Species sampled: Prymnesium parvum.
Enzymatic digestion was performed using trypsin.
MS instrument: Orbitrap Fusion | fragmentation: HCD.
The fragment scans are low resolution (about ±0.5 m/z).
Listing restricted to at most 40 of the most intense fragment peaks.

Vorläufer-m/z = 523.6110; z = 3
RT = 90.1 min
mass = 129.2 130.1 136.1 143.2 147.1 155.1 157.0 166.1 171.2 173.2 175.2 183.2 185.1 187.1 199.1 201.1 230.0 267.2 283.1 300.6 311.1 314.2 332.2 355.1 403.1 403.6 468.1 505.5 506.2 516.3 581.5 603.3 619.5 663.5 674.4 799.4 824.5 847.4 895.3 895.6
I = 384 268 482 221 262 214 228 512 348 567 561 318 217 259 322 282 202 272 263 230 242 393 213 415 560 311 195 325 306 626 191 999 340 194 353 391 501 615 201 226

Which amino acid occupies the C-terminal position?
Arginine, R.

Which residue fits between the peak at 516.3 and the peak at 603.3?
The gap comes to 87.0. The residue that fits is serine (S), residue mass 87.0.

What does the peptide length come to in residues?
15 residues.

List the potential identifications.
LPEQLGADAASLVER
Confidence in the match: 99%

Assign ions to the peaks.
mz,ion
175.2,y1
403.1,y3
516.3,y4
603.3,y5
674.4,y6
468.1,b4
581.5,b5
355.1,b7^2+
824.5,b8
895.6,b9
157.0,y1-18
183.2,a2

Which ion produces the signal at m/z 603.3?
The peak at m/z 603.3 is assigned to y5, which represents the last 5 residues (SLVER), charge 1+.

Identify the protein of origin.
Uncharacterized protein (AB1Y20_004974, A0AB34J2V3), residues 363 to 377.